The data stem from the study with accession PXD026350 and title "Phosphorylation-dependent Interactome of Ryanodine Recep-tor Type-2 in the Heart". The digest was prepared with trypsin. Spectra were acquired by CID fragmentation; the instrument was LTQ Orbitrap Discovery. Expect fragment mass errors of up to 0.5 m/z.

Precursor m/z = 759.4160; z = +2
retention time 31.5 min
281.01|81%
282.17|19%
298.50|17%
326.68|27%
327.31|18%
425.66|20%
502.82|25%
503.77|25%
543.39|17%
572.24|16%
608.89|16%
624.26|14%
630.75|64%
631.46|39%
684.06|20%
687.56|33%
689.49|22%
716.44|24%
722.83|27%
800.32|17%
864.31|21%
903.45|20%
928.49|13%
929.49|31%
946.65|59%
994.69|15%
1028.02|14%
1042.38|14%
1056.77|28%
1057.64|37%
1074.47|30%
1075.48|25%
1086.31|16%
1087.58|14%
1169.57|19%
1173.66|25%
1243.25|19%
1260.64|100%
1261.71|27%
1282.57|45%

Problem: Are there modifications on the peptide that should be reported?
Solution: The answer is yes: carbamidomethylation on the N-terminus.

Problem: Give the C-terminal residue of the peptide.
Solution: Lysine (K).

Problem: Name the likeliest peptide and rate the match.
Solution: (cam)-SISVQQEKETIAK
Chance of being right: 0.85

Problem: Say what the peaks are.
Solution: b3-H2O (327.31); y5-H2O (543.39); b5 (572.24); y11(2+) (630.75); y12(2+) (687.56); y6 (689.49); y8-H2O (928.49); y8-NH3 or a8 (929.49); y8 (946.65); y9 (1074.47); y9 M+1 (1075.48); b9 (1086.31); b10-H2O (1169.57); y10 (1173.66); y11 (1260.64); y11 M+1 (1261.71); b11-H2O (1282.57)